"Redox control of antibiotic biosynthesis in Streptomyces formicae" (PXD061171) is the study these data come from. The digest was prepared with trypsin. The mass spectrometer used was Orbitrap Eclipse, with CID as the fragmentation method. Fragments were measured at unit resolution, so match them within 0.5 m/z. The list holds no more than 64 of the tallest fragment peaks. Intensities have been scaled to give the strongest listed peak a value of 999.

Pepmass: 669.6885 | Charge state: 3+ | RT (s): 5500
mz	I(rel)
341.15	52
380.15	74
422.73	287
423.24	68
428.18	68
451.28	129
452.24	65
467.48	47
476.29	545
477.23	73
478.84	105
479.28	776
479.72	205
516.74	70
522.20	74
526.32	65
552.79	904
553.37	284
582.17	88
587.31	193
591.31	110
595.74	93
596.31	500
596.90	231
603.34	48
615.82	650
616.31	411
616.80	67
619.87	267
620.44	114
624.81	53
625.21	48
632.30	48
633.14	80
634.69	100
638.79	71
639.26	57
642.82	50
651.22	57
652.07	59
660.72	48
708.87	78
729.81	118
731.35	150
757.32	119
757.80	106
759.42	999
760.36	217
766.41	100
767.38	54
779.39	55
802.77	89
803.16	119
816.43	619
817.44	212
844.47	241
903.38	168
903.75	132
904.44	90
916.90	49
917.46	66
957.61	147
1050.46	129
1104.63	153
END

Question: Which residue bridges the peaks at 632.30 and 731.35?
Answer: Gap of 99.05 observed, consistent with residue mass 99.07 for valine (V).

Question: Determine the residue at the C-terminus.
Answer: R (arginine).

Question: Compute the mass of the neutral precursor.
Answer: M = (m/z − 1.00728) × 3 = 2006.044 Da.

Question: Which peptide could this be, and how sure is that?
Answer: {"[TMTpro]-DPDVLLFSGPADPGFR": "high"}

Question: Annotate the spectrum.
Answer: y4 at 476.29; y4+i at 477.23; b6(2+) at 479.28; y10-18(2+) at 516.74; b7(2+) at 552.79; y11(2+) at 582.17; b8-18(2+) at 587.31; y5 at 591.31; b8(2+) at 596.31; b9-18(2+) at 615.82; b9(2+) at 624.81; b3 at 632.30; y12(2+) at 638.79; b11(2+) at 708.87; b4 at 731.35; y7 at 759.42; y7+i at 760.36; b12(2+) at 766.41; y8 at 816.43; y8+i at 817.44; b5 at 844.47; y9 at 903.38; b15(2+) at 916.90; b6 at 957.61; y10 at 1050.46; b7 at 1104.63

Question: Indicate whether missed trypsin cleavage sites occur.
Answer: None were missed.

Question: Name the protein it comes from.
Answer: exo-alpha-sialidase (KY5_2262c, A0A291Q664), residues 278 to 293.

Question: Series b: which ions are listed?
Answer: b3, b4, b5, b6, b7, b8, b9, b11, b12 and b15.

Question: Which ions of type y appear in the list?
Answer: y4, y5, y7, y8, y9, y10, y11 and y12.